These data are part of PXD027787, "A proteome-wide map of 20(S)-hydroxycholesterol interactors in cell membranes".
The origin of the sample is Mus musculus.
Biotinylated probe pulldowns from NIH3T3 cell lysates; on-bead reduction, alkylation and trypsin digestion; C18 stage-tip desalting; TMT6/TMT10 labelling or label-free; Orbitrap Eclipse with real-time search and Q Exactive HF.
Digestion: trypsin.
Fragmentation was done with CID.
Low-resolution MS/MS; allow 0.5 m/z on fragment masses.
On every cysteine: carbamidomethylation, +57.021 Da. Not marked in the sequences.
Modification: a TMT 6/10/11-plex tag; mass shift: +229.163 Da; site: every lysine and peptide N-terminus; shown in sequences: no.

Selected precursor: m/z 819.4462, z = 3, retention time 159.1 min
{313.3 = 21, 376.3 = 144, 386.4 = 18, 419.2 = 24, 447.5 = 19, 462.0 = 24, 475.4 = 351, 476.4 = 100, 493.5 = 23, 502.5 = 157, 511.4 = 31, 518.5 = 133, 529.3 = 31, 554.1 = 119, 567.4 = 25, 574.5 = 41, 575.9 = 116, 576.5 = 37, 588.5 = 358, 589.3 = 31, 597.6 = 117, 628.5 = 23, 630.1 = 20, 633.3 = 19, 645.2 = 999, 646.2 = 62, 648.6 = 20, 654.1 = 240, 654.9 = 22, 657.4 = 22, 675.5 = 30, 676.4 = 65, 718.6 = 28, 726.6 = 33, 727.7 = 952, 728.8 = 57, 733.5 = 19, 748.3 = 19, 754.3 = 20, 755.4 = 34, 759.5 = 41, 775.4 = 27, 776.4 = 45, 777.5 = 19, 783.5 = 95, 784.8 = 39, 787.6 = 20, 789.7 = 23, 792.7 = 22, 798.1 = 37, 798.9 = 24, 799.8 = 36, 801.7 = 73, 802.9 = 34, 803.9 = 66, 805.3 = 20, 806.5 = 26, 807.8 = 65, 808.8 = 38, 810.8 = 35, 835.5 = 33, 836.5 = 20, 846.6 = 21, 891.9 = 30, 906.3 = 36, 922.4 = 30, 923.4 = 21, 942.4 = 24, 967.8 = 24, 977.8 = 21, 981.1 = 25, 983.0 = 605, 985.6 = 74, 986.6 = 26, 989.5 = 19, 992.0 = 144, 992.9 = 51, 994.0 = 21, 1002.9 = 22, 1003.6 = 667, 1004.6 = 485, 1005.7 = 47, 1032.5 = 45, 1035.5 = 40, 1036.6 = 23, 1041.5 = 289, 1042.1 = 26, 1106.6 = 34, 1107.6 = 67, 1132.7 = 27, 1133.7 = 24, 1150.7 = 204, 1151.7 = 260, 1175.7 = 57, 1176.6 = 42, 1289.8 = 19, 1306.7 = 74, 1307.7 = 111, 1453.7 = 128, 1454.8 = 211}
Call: QSNAEYLASLFPACTVVK
Probability correct: 0.99
Could also be: n/a
Mods: only the fixed ones; Molecular formula: C105[13C]8H180N24[15N]2O32S; Mass error: -0.8 ppm; Explained intensity: 62%; Backbone bonds with an ion: 11 of 17; From protein: Metalloreductase STEAP3 (Steap3, Q8CI59); Protein positions: 127-144; Observed mass: 2455.317 Da
Ion assignments: y1 376.3, y2 475.4, y2 iso1 476.4, y7^2 502.5, b7^2 518.5, b8^2 554.1, y3 574.5, y8^2 575.9, b9-H2O^2 588.5, b9^2 597.6, b10-H2O^2 645.2, b10^2 654.1, y4 675.5, b11^2 727.7, y5 835.5, y5 iso1 836.5, b6 922.4, b6 iso1 923.4, y7-H2O 985.6, b16^2 992.0, y7 1003.6, y7 iso1 1004.6, b7 1035.5, b7 iso1 1036.6, b8 1106.6, y8-H2O 1132.7, y8 1150.7, b9-H2O 1175.7, b10 1306.7, b11 1453.7